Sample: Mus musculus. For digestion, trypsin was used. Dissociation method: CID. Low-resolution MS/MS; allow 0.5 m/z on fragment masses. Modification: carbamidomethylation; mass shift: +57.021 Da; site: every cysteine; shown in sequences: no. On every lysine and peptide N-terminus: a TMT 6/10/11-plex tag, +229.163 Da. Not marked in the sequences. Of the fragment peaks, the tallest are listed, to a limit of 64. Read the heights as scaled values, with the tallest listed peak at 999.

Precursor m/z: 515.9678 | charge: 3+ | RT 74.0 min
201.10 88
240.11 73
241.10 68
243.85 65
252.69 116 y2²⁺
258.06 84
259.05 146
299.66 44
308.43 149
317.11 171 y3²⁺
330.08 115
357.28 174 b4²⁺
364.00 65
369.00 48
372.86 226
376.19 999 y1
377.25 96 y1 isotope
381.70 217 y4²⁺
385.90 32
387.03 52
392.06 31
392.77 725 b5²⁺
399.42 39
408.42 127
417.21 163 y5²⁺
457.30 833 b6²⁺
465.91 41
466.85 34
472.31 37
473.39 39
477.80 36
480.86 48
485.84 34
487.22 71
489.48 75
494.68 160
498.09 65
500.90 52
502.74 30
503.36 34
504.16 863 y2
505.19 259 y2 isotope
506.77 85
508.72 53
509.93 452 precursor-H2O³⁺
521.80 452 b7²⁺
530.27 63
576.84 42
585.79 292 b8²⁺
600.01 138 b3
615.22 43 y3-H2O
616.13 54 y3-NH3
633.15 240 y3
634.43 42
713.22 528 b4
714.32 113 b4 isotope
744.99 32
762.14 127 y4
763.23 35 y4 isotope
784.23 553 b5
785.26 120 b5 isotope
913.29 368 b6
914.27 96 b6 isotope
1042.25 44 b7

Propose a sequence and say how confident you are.
LEQIAEEQK
Assignment confidence: firm

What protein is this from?
RNA-binding protein Raly (Raly, Q64012), residues 208 to 216.